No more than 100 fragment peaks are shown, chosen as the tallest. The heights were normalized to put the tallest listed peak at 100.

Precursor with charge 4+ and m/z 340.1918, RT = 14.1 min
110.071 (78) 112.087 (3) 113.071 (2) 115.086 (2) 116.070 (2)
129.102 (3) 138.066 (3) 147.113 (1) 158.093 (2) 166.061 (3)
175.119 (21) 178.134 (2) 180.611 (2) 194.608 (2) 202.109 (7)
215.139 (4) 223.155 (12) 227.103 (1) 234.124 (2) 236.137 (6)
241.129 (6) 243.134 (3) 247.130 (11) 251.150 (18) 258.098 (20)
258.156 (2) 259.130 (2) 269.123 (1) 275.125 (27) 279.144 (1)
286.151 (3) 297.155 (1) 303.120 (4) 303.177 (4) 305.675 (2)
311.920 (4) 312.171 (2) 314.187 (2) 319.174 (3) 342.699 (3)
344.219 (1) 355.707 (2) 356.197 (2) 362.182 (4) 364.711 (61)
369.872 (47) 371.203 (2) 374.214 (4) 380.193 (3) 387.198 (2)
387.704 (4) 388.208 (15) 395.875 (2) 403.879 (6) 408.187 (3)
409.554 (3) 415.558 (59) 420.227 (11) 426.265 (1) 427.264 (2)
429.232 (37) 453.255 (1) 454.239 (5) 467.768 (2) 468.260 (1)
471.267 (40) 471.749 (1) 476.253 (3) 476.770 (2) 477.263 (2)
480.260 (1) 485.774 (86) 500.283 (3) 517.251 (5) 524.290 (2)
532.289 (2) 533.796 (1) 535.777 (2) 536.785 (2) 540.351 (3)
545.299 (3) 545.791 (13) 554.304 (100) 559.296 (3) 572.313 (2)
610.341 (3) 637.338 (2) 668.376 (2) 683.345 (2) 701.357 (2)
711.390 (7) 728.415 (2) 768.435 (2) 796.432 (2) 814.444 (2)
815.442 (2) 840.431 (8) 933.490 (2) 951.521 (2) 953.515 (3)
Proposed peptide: IHHLETRPAQR
Estimated confidence: 99%
Modified residues: none | Calculated monoisotopic mass: 1356.7375 Da | Error: +0.5 ppm | Share of listed intensity explained: 84% | Organism: Homo sapiens | Stretches of unproven order: none
Labelled peaks: 110.071 -> immonium H, 112.087 -> immonium R-NH3, 158.093 -> y1-NH3, 175.119 -> y1, 194.608 -> b3++, 215.139 -> int LE-CO, 223.155 -> a2, 236.137 -> y4++, 243.134 -> int LE, 247.130 -> int HH-CO, 251.150 -> b2, 258.156 -> int TR, 275.125 -> int HH, 286.151 -> y2-NH3, 297.155 -> int PAQ, 303.177 -> y2, 305.675 -> y5-NH3++, 311.920 -> y10++++, 312.171 -> y10++++ isotope, 314.187 -> y5++, 355.707 -> y6-H2O++, 356.197 -> y6-NH3++, 362.182 -> int HLE-H2O, 364.711 -> y6++, 369.872 -> y9+++, 374.214 -> y3, 380.193 -> int HLE, 387.198 -> int ETR, 388.208 -> b3, 415.558 -> y10+++, 420.227 -> y7-H2O++, 429.232 -> y7++, 453.255 -> prec+++, 454.239 -> y4-NH3, 471.267 -> y4, 476.770 -> y8-H2O++, 477.263 -> y8-NH3++, 485.774 -> y8++, 500.283 -> int LETR, 517.251 -> int HHLE, 545.299 -> y9-H2O++, 545.791 -> y9-NH3++, 554.304 -> y9++, 610.341 -> y5-NH3, 711.390 -> y6-NH3, 728.415 -> y6, 840.431 -> y7-NH3, 953.515 -> y8-NH3

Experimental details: Organism: Homo sapiens. Conditions of this sample: clinical group: histologically normal; time: adult; material: adrenal gland; extract: SDS-PAGE gel protein fractionation; method: gel fractionation, LTQ Orbitrap Elite; fraction: 12. Cleavage enzyme: trypsin. Fragmented using HCD.